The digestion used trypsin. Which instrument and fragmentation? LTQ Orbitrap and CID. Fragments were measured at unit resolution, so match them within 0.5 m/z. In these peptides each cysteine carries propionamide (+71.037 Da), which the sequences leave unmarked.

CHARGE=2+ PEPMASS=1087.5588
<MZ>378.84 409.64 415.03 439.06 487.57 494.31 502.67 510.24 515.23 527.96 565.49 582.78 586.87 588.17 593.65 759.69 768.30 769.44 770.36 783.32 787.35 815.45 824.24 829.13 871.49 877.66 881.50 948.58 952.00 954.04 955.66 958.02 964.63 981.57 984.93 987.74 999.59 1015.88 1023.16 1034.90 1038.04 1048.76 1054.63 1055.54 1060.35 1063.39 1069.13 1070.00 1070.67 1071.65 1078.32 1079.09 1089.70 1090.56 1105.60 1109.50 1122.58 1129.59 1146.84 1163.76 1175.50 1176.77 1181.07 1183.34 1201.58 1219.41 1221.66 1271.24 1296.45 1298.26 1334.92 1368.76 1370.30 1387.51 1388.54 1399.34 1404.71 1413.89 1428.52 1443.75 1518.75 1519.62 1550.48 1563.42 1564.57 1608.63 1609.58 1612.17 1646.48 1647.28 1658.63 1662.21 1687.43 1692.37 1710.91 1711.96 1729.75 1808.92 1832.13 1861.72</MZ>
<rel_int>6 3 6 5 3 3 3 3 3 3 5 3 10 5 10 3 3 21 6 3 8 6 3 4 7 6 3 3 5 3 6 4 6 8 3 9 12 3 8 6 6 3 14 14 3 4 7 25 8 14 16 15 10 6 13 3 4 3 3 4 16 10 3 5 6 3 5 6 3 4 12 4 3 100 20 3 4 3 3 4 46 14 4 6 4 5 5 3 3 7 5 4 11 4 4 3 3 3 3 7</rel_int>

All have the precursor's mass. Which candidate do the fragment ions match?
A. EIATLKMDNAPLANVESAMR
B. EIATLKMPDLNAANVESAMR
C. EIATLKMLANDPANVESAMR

B. Matched b and y ions per candidate: 13 for A, 17 for B and 14 for C.

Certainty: 99%
Annotation: 510.24 b(5)-H2O, 769.44 b(7)-H2O, 787.35 b(7), 948.58 y(9), 981.57 b(9)-H2O, 999.59 b(9), 1078.32 prec-H2O²⁺, 1175.50 y(11), 1368.76 b(13), 1387.51 y(13), 1388.54 y(13) 13C, 1518.75 y(14), 1519.62 y(14) 13C, 1710.91 b(16), 1711.96 b(16) 13C